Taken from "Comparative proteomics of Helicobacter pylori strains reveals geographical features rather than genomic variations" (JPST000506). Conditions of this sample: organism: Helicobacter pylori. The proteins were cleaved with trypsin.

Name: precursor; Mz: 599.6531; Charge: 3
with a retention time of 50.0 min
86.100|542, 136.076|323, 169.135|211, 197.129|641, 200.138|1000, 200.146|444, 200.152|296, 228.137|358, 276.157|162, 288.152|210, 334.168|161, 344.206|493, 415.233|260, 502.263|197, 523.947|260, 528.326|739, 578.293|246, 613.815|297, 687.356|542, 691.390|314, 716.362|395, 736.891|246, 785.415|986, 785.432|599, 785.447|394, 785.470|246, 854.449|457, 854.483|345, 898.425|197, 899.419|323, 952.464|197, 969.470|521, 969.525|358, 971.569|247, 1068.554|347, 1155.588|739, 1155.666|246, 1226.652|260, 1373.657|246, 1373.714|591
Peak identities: 528.326: y4; 691.390: y5; 854.449: y6; 969.470: y7; 1068.554: y8; 1155.588: y9; 578.293: y9²⁺; 613.815: y10²⁺; 1373.657: y11; 687.356: y11²⁺; 736.891: y12²⁺; 785.415: y13²⁺; 523.947: y13³⁺; 228.137: b2; 952.464: y7-NH3; 200.138: a2; 169.135: int(PV-CO); 197.129: int(PV); 415.233: int(PVFA); 86.100: immonium L/I; 136.076: immonium Y
Interpretation: NIPVFASVDYYPQRK
Reliability: high, 99%
Alternative assignments: none found
Modifications: none
Formula: C84H125N21O23
Theoretical neutral mass: 1795.9257 Da
Observed mass: 1795.937 Da
Residues the ladder does not order: N1-I2, P12-K15